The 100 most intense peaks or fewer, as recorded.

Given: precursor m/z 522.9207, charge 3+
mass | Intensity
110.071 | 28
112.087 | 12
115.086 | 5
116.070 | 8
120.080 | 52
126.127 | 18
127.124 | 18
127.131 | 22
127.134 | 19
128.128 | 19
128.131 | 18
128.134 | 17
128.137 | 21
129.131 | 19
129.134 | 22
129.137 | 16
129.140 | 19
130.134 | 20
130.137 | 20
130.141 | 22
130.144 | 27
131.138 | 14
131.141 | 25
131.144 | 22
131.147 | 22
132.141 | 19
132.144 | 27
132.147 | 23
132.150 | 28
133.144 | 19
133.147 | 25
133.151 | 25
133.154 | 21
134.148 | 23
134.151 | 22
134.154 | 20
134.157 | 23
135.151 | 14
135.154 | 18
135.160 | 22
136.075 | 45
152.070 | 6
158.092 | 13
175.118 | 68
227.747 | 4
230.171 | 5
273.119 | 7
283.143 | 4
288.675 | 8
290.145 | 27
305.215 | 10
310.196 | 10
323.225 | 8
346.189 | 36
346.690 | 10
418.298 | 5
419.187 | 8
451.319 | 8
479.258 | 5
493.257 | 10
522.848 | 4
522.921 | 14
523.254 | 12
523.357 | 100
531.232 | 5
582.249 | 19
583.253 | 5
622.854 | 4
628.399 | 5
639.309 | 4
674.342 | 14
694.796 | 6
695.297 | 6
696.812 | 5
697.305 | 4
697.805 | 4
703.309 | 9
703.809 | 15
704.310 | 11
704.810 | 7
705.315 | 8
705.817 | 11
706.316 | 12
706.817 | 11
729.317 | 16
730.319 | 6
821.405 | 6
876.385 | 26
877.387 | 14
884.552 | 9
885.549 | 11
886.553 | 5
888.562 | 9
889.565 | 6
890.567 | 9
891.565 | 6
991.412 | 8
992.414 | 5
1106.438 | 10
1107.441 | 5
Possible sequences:
1. (tmtpro)-RDDFFYEDR	confident
Mods: a TMTpro tag on the N-terminus
Formula: C64[13C]7H100N16[15N]2O22
Calculated mass: 1565.7435 Da
Explained intensity: 76%
Protein match: RNA-binding protein 7 (RBM7, Q9Y580)
Position in protein: 232-240
Organism: Homo sapiens
Residues whose order the peaks leave open: none
Fragment annotation:
* 175.118 = y_1
* 120.080 = imm. F
* 136.075 = imm. Y
* 346.189 = b_3^2+
* 132.150 = reporter
* 132.144 = reporter
* 290.145 = y_2
* 130.144 = reporter
* 876.385 = y_6
* 133.151 = reporter
* 133.147 = reporter
* 131.141 = reporter
* 132.147 = reporter
* 134.157 = reporter
* 134.148 = reporter
* 135.160 = reporter
* 129.134 = reporter
* 131.144 = reporter
* 127.131 = reporter
* 131.147 = reporter
* 134.151 = reporter
* 130.141 = reporter
* 128.137 = reporter
* 133.154 = reporter
* 134.154 = reporter
* 130.134 = reporter
* 130.137 = reporter
* 128.128 = reporter
* 133.144 = reporter
* 132.141 = reporter
* 127.134 = reporter
* 582.249 = y_4
* 129.131 = reporter
* 129.140 = reporter
* 128.131 = reporter
* 127.124 = reporter
* 126.127 = reporter
* 135.154 = reporter
* 128.134 = reporter
* 729.317 = y_5
* 129.137 = reporter
* 135.151 = reporter
* 674.342 = b_3-NH3
* 522.921 = prec^3+
* 877.387 = y_6 iso1
* 131.138 = reporter
* 158.092 = y_1-NH3
* 112.087 = imm. R-NH3
* 523.254 = prec^3+ iso1
* 346.690 = b_3^2+ iso1
* 1106.438 = y_8
* 305.215 = whole tag
* 493.257 = b_5^2+
* 991.412 = y_7
* 288.675 = b_2^2+
* 419.187 = y_3
* 273.119 = y_2-NH3
* 730.319 = y_5 iso1
* 821.405 = b_4-NH3
* 1107.441 = y_8 iso1
* 992.414 = y_7 iso1
* 583.253 = y_4 iso1
* 639.309 = b_7^2+

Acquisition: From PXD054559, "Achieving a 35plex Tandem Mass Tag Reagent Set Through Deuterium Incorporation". This sample is of Homo sapiens origin. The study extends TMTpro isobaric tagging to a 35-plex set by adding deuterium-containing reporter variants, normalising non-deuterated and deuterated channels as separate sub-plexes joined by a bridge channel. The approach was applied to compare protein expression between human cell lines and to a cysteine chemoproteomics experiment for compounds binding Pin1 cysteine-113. Sample details: material: cells. The peptides result from digestion with trypsin. Ions fragmented via HCD.